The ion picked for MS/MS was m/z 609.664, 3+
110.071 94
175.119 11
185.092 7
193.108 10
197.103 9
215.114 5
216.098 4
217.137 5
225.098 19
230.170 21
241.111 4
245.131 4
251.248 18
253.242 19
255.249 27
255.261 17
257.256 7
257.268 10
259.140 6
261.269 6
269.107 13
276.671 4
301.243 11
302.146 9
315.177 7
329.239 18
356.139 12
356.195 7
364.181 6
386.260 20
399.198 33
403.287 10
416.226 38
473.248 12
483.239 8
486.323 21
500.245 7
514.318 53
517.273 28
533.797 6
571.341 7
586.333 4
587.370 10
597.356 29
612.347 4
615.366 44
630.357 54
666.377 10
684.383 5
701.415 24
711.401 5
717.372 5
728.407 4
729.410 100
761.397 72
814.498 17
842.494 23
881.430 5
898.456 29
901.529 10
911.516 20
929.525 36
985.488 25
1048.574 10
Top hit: [+229.1629]-VGQTNISHMLTPSGR
Estimated probability: 99%
Modifications: a TMT 6/10/11-plex tag on the N-terminus
Calculated mass: 1825.9672 Da
Cleavages seen: 12 of 14
Neutral mass: 1825.970 Da
What each peak is:
m/z 729.410: b5
m/z 110.071: imm(H)
m/z 761.397: y7
m/z 630.357: y6
m/z 514.318: b3
m/z 615.366: b4
m/z 416.226: y4
m/z 929.525: b7
m/z 399.198: y4-NH3
m/z 597.356: b4-H2O
m/z 898.456: y8
m/z 517.273: y5
m/z 985.488: y9
m/z 701.415: a5
m/z 842.494: b6
m/z 486.323: a3
m/z 230.170: tag ion
m/z 386.260: b2
m/z 911.516: b7-H2O
m/z 225.098: internal SH
m/z 329.239: b1
m/z 814.498: a6
m/z 269.107: internal HM
m/z 356.139: internal SHM
m/z 301.243: a1
m/z 175.119: y1
m/z 587.370: a4
m/z 901.529: a7
m/z 1048.574: b8-H2O
m/z 197.103: internal SH-CO
m/z 302.146: y3-NH3
m/z 483.239: internal HMLT
m/z 185.092: internal PS
m/z 500.245: y5-NH3
m/z 259.140: y5 2+
m/z 533.797: b8 2+
m/z 711.401: b5-H2O
m/z 217.137: internal ML-CO
m/z 215.114: y2-NH3
m/z 881.430: y8-NH3
m/z 245.131: internal ML
m/z 612.347: y6-H2O
m/z 216.098: internal TN
m/z 241.111: internal HM-CO

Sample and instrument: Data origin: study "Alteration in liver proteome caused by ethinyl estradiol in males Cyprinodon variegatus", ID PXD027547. Sample origin: Cyprinodon variegatus. Conditions of this sample: run type: fraction series; material: liver; sex: male; TMT mix: 5 ethinyl estradiol 100 ng/L pools and 5 solvent control (DMSO) pools; time: 7 days exposure. Digestion protease: trypsin. The peptides were measured on LTQ Orbitrap Elite.